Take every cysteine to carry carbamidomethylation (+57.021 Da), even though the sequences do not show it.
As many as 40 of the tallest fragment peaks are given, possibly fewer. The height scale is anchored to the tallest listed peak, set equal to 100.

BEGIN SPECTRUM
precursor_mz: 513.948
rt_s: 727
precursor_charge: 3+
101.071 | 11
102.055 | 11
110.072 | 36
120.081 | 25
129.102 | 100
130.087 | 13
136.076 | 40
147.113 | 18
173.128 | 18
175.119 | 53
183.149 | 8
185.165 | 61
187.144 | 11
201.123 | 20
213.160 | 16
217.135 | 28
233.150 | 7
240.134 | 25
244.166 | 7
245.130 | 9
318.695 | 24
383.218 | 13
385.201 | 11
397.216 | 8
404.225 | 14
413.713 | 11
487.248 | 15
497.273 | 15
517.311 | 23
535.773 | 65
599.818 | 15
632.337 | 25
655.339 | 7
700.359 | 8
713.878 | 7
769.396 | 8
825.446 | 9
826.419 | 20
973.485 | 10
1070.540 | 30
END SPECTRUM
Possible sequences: {"IVEKPFGHDLASAR": 0.99}
PTMs: none; Chemical formula: C69H110N20O20; Calculated mass: 1538.8205 Da; Matched intensity: 59%; Cleavages seen: 11 of 13; From protein: Glucose-6-phosphate 1-dehydrogenase (ZWF1, P11412); Position in protein: 154-167
Peak labels:
102.055,imm E
110.072,imm H
120.081,imm F
175.119,y1
185.165,a2
213.160,b2
217.135,internal-PF-CO
245.130,internal-PF
385.201,y7²⁺
404.225,y4
413.713,y8²⁺
487.248,y9²⁺
517.311,y5
535.773,y10²⁺
599.818,y11²⁺
632.337,y6
655.339,y12-H2O²⁺
713.878,y13²⁺
769.396,y7
826.419,y8
973.485,y9
1070.540,y10

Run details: The sample was prepared from Saccharomyces cerevisiae. The digest was prepared with trypsin. Run on Q Exactive HF, fragmented with HCD.